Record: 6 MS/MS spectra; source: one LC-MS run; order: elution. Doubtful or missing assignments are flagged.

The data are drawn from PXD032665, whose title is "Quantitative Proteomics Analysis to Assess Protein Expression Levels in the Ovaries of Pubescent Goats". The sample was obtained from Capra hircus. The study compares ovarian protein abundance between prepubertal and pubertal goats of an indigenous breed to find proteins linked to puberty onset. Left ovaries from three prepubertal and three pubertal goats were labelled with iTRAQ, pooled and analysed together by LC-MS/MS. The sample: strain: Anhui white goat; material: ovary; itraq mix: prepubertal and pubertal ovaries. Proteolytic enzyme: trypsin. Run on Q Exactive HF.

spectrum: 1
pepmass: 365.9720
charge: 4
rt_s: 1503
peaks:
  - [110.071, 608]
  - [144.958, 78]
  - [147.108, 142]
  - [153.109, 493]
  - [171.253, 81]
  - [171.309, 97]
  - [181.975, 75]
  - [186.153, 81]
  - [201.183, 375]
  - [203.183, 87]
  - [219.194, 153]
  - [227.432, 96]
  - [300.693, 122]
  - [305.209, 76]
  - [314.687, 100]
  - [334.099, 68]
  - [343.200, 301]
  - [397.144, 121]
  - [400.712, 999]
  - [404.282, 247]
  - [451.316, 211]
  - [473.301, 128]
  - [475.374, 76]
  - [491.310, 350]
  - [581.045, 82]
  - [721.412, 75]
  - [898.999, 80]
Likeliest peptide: [iTRAQ8plex]-VSHGDLPK[iTRAQ8plex]
ID confidence: strong, 95%
Calculated mass: 1459.8608 Da | Measured neutral mass: 1459.859 Da
Annotation: Imm-H = 110.071, tag ion = 305.209, b3(2+) = 314.687, b4(2+) = 343.200, internal SHGD = 397.144, b5(2+) = 400.712, b1 = 404.282, y1 = 451.316, b2-18 = 473.301, b2 = 491.310

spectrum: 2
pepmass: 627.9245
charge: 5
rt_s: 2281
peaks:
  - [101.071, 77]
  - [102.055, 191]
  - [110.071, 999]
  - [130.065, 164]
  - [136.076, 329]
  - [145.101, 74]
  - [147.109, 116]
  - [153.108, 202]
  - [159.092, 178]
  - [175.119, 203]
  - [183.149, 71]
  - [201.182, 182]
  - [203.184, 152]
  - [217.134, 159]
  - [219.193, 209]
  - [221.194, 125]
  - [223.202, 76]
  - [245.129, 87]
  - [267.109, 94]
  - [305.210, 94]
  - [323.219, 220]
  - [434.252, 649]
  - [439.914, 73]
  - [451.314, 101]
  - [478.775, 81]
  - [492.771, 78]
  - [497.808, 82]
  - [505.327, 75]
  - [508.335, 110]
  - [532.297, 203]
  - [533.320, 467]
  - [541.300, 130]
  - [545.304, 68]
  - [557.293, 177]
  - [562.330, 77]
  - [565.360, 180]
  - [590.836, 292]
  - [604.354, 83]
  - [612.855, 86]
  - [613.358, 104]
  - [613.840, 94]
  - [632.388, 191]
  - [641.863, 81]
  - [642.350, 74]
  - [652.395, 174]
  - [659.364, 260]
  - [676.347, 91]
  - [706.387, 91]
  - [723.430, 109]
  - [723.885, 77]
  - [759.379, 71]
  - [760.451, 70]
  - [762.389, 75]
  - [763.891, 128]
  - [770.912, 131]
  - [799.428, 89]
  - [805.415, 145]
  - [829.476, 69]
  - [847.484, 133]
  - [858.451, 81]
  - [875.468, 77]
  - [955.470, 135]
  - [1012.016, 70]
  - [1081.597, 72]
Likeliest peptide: unknown
Measured neutral mass: 3134.586 Da

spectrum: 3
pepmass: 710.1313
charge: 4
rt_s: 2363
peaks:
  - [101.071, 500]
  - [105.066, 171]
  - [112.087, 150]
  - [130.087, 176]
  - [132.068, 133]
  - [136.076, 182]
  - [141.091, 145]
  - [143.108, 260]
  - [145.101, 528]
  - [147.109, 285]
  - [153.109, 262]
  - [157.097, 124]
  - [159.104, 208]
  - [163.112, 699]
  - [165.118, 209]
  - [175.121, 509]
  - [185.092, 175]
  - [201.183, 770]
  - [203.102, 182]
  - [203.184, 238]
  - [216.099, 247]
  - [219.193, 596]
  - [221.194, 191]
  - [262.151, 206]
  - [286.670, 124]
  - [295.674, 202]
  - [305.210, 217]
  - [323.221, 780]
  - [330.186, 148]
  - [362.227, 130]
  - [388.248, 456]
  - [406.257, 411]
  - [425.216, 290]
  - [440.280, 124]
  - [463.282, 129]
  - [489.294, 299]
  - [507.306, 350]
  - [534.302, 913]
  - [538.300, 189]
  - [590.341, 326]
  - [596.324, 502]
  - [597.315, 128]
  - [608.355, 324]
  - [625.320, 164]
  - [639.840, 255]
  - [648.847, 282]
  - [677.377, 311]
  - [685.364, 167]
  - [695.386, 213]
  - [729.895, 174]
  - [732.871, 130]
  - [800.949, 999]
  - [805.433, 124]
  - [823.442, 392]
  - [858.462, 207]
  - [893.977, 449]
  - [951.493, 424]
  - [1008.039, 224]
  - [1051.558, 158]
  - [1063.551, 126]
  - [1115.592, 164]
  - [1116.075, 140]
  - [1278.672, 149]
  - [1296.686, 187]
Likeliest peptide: none found
Measured neutral mass: 2836.496 Da

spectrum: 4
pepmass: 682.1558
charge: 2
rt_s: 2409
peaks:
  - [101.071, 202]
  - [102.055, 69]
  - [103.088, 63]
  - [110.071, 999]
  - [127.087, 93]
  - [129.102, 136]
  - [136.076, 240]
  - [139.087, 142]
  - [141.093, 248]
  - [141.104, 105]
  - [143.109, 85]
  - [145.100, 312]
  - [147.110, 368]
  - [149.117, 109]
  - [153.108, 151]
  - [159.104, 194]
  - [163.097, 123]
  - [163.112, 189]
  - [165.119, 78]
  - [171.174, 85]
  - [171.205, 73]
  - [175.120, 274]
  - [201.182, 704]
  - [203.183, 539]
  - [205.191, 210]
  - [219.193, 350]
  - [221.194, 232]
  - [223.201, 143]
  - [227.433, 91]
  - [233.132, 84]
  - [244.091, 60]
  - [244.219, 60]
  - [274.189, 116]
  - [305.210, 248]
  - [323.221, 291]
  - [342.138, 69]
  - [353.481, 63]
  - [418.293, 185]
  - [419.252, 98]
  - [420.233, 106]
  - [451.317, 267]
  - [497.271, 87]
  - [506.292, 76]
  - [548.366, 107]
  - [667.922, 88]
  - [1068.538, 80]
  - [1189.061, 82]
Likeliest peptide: unknown
Measured neutral mass: 1362.297 Da

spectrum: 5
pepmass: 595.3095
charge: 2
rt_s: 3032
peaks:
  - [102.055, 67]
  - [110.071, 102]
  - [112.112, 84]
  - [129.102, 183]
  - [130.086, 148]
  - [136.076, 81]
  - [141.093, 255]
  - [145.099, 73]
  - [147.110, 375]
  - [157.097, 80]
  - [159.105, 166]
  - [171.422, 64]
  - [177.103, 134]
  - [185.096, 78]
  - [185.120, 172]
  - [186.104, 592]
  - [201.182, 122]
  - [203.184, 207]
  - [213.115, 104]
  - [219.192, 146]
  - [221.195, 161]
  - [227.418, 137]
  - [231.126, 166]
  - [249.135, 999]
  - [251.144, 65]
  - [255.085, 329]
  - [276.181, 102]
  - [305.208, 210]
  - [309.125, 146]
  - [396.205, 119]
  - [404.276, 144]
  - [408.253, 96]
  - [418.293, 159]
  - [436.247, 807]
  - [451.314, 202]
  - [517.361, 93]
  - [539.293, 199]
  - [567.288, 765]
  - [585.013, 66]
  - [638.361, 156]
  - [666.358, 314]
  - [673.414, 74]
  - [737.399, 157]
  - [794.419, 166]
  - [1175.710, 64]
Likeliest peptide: no reliable match
Measured neutral mass: 1188.604 Da

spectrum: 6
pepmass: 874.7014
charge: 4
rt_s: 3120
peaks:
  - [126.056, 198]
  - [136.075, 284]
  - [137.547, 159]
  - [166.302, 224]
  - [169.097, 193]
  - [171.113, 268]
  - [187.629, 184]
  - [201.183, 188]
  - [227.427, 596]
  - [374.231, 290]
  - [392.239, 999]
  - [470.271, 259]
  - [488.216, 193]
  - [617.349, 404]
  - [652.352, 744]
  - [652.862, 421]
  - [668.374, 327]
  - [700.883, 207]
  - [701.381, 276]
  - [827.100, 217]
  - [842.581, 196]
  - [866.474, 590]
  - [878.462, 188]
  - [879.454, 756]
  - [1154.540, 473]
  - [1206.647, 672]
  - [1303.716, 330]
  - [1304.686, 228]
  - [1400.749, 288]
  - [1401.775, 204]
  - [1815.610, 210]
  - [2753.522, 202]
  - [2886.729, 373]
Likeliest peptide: [iTRAQ8plex]-SPGAFDMSGVGGSLAEAVGTPPPAATPTPTPPTR
ID confidence: strong, 90%
Calculated mass: 3494.7658 Da | Measured neutral mass: 3494.776 Da
Annotation: internal PA = 169.097, internal AV = 171.113, b1 = 392.239, y4 = 470.271, internal PGAFD = 488.216, b4 = 617.349, y13(2+) = 652.352, y6 = 668.374, y14(2+) = 700.883, y14(2+) isotope = 701.381, y8 = 866.474, b6 = 879.454, b9 = 1154.540, y12 = 1206.647, y13 = 1303.716, y14 = 1400.749